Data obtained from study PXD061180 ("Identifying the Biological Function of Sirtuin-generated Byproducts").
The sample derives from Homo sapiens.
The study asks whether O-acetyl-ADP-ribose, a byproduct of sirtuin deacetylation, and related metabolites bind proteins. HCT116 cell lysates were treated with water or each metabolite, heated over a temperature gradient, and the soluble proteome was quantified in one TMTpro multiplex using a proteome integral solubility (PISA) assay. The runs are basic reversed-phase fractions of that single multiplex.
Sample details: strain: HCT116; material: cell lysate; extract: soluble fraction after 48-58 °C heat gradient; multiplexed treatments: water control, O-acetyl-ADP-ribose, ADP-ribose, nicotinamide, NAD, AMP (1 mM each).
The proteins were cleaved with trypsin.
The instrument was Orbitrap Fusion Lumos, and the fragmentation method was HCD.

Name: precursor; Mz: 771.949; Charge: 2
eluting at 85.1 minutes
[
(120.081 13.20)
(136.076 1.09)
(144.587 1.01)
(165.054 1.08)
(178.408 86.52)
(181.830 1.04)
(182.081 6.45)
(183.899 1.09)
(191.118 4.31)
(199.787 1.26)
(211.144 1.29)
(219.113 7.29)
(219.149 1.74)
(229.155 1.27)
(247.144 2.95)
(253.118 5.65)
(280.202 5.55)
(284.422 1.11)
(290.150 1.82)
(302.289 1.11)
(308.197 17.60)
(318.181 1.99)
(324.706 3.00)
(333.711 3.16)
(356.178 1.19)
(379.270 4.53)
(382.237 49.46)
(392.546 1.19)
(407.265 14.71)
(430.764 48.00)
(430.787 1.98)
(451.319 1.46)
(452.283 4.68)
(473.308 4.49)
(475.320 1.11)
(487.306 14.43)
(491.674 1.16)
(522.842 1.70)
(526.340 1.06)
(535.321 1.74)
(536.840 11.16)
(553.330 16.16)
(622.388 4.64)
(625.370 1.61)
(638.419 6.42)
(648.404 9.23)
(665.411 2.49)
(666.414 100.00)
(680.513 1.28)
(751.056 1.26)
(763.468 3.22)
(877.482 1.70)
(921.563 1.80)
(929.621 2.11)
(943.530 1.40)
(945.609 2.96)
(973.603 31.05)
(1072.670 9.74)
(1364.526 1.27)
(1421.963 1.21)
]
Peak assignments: y1+ = 182.08 | y2+ = 253.12 | y8+ = 877.48 | b1+ = 452.28 | b2+ = 553.33 | b3+ = 666.41 | b4+ = 763.47 | b6+ = 973.60 | b7+ = 1072.67 | b2-H2O+ = 535.32 | b3-H2O+ = 648.40 | a3+ = 638.42 | a6+ = 945.61 | FAA internal = 290.15 | LPP internal = 308.20 | VFA internal = 318.18 | PPLV internal = 407.27 | PPLVFA internal = 625.37 | imm(F) = 120.08 | imm(Y) = 136.08
Leading candidate: (tmtpro)-FTLPPLVFAAY
Estimated probability: 0.99
Calculated mass: 1541.8818 Da
Matched intensity: 47%
Bonds covered: 8 of 10
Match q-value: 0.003